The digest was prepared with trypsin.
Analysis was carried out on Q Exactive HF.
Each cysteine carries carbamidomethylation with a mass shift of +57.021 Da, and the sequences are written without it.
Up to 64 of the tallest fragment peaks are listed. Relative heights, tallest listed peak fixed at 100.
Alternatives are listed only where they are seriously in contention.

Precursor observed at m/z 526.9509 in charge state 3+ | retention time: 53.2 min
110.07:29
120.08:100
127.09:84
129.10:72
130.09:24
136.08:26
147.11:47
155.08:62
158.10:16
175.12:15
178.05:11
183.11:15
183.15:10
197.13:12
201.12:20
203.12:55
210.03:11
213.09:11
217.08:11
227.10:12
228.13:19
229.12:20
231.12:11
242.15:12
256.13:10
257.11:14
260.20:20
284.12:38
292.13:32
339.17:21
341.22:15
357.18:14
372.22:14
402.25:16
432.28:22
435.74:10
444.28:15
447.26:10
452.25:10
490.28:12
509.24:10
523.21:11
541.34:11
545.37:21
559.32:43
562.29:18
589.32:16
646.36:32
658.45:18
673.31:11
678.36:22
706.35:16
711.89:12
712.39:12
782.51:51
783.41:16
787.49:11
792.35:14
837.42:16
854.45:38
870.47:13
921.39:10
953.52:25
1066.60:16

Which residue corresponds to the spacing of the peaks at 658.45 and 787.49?
The residue matching the gap of 129.04 is glutamine (Q) with deamidation, residue mass 129.04.

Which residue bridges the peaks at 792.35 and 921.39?
Difference 129.04, in line with glutamine (Q) with deamidation (residue mass 129.04).

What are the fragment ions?
y1	147.11
y2	260.20
y4	432.28
y5	545.37
y6	658.45
y7	787.49
b5	523.21
b8	792.35
b9	921.39
y1-H2O	129.10
y1-NH3	130.09
Imm-H	110.07

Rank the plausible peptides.
AGPHCPTAQ(+0.98)LIATLK
Reliability: 98%

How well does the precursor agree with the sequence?
The calculated value is m/z 526.9485, and the resulting error is +4.6 ppm.

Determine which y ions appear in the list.
y1, y2, y4, y5, y6 and y7.

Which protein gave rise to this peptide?
Platelet factor 4 variant (PF4V1, P10720), residues 66 to 80; number of other genes with the same peptide: 1.

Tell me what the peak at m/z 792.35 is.
At m/z 792.35: b8, corresponding to the first 8 residues (AGPHCPTA), charge 1+.